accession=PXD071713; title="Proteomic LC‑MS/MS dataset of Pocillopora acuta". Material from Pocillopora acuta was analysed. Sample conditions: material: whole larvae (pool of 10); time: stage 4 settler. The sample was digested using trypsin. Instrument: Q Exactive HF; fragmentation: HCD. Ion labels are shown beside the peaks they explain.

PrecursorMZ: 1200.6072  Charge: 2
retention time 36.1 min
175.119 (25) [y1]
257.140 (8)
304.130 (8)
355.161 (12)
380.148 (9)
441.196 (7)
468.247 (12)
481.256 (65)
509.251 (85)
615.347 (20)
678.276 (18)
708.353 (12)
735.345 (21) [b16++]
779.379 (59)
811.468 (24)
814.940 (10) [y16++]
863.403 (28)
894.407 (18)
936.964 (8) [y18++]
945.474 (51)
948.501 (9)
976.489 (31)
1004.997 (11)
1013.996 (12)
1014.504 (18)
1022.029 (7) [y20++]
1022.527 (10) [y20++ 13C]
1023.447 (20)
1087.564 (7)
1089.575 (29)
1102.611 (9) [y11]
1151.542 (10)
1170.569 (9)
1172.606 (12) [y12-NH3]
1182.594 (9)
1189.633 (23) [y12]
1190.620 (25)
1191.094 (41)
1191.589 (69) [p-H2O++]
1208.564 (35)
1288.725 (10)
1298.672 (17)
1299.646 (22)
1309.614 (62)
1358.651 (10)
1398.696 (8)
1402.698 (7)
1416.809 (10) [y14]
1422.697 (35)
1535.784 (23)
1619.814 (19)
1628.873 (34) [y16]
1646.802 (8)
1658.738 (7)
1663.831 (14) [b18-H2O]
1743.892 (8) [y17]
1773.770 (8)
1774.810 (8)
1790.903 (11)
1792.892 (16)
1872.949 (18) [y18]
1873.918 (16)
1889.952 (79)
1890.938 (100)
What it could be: {"GNSVGIEDPDKVSGGGIVASSWLR": "90%"}
Modifications: none
Molecular formula: C103H166N30O36
Monoisotopic mass: 2399.2081 Da
Error: -3.4 ppm
Observed mass: 2399.200 Da
Order not fixed by the main ion series: G1-V4, G5-I6, P9-D10, K11-V12, I17-L23